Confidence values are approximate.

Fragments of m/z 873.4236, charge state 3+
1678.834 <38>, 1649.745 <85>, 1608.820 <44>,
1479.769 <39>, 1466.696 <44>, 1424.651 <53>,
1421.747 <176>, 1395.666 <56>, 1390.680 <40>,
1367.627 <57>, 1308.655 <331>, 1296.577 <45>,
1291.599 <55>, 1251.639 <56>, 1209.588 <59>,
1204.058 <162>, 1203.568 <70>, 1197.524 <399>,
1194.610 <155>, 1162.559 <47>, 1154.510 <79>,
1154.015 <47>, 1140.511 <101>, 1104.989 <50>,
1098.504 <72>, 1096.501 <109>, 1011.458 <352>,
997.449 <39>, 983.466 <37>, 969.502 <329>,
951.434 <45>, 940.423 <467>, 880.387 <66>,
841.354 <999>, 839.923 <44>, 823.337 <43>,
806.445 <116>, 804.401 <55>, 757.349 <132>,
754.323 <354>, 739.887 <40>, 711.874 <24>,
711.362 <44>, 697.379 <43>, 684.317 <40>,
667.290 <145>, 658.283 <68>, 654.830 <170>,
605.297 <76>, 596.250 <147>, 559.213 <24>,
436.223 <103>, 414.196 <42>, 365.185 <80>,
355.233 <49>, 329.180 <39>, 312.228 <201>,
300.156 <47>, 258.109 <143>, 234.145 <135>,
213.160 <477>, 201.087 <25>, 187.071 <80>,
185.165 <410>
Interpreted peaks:
y2 +SK: 234.15
y3 +M: 365.19
y4 +A: 436.22
y5 +C[Carbamidomethyl]: 596.25
y6 +A: 667.29
y7 +S: 754.32
y8 +S: 841.35
y9 +V: 940.42
y10 +A: 1011.46
y11 +E: 1140.51
y12 +G: 1197.52
y13 +V: 1296.58
b13: 1421.75
b14^2 +G: 739.89
b15^2 +E: 804.40
b16 +A: 1678.83
b16^2: 839.92
y8-18: 823.34
internal-IV-28: 185.17
internal-GE: 187.07
internal-EA: 201.09
internal-IV: 213.16
internal-GEA: 258.11
internal-EAV: 300.16
internal-IVV: 312.23
internal-EEHY: 559.21
Match: IIVVEEHYPQGGVGEAVSSAC[Carbamidomethyl]AMSK
Assignment confidence: strong, 90%
Other candidates: IVIVEEHYPQGGVGEAVSSAC[Carbamidomethyl]AMSK - very weak, 5%
The peaks leave doubt about the order of one residue pair.
PTMs: carbamidomethylation on C21 | Calculated mass: 2617.2516 Da | Precursor error: -1.0 ppm | Cleavages seen: 12 of 24 | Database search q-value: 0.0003

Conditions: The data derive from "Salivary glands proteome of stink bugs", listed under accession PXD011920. Enzymatic digestion was performed using trypsin. Which instrument? Q Exactive Plus.